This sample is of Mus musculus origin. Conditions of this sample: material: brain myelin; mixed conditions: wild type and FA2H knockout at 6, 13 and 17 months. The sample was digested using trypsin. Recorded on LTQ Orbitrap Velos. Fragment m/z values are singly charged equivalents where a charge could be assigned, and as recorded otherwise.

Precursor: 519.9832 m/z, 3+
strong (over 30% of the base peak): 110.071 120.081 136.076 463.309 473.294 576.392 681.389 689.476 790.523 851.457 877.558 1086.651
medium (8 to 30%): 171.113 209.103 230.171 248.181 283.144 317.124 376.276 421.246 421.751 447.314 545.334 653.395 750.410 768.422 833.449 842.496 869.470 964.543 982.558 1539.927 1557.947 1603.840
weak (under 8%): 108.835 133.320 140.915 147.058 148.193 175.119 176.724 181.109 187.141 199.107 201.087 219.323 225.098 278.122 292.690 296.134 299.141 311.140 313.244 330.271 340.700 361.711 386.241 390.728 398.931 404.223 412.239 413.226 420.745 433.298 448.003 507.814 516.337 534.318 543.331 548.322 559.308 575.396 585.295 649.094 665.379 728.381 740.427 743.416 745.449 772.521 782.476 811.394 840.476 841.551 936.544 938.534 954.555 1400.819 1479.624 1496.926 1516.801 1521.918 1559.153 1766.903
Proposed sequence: K[TMT6plex]DAHSTLLSK[TMT6plex]
Conf.: strong
Not ruled out: nothing close
Modifications: a TMT 6/10/11-plex tag on K1 and a TMT 6/10/11-plex tag on K10
Molecular formula: C63[13C]8H122N16[15N]2O20
Calculated monoisotopic mass: 1556.9292 Da
Share of listed intensity explained: 63%
Backbone bonds with an ion: 8 of 9
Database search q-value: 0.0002
Neutral mass: 1556.928 Da
Order taken from the database: K1-D2
Peak labels:
m/z 110.071: H immonium
m/z 181.109: int(AH-28)
m/z 209.103: int(AH)
m/z 225.098: int(HS)
m/z 230.171: intact tag
m/z 296.134: int(AHS)
m/z 330.271: a1
m/z 376.276: y1
m/z 463.309: y2
m/z 473.294: b2
m/z 507.814: y7^2
m/z 516.337: a3
m/z 543.331: y8^2
m/z 548.322: b8^2
m/z 576.392: y3
m/z 653.395: a4
m/z 681.389: b4
m/z 689.476: y4
m/z 740.427: a5
m/z 750.410: b5-18
m/z 768.422: b5
m/z 772.521: y5-18
m/z 790.523: y5
m/z 851.457: b6-18
m/z 869.470: b6
m/z 877.558: y6
m/z 954.555: a7
m/z 964.543: b7-18
m/z 982.558: b7
m/z 1557.947: precursor